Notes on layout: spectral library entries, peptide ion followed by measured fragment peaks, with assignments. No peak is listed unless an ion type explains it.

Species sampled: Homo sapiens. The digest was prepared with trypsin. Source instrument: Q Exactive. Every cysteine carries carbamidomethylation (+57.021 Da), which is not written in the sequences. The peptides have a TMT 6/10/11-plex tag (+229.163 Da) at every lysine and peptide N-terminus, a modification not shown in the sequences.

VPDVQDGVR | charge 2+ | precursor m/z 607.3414
112.087 3 Imm-R-NH3
157.097 3 int GV
158.092 10 y1-NH3
175.119 28 y1
185.092 2 int PD-CO
213.087 13 int PD
228.134 2 int VQ
230.170 100 whole tag
244.093 3 int QD
257.161 3 y2-NH3
272.124 2 int DGV
274.187 2 y2
301.243 34 a1
312.155 7 int PDV
314.182 4 y3-NH3
329.238 28 b1
331.208 58 y3
343.161 2 int DVQ
400.182 2 int VQDG
429.208 4 y4-NH3
440.213 6 int PDVQ
446.238 3 y4
541.318 23 b3
555.240 5 int PDVQD
557.269 1 y5-NH3
574.294 2 y5
612.263 2 int PDVQDG
612.392 1 a4
640.386 7 b4
673.362 29 y6
771.364 1 y7-NH3
788.387 3 y7
868.410 3 y8-NH3
883.472 5 b6
885.442 23 y8
940.497 3 b7
Reliability: very strong

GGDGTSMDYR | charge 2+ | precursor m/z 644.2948
112.087 7 Imm-R-NH3
136.075 30 Imm-Y
158.092 16 y1-NH3
175.118 43 y1
230.169 61 whole tag
259.196 3 a1
287.191 7 b1
321.155 15 y2-NH3
334.106 3 int SMD
338.181 100 y2
344.212 4 b2
459.239 26 b3
516.260 7 b4
589.312 8 a5
599.296 4 b5-H2O
617.307 10 b5
676.344 7 a6
686.329 7 b6-H2O
704.339 14 b6
829.348 14 y7
950.406 19 b8
Reliability: very strong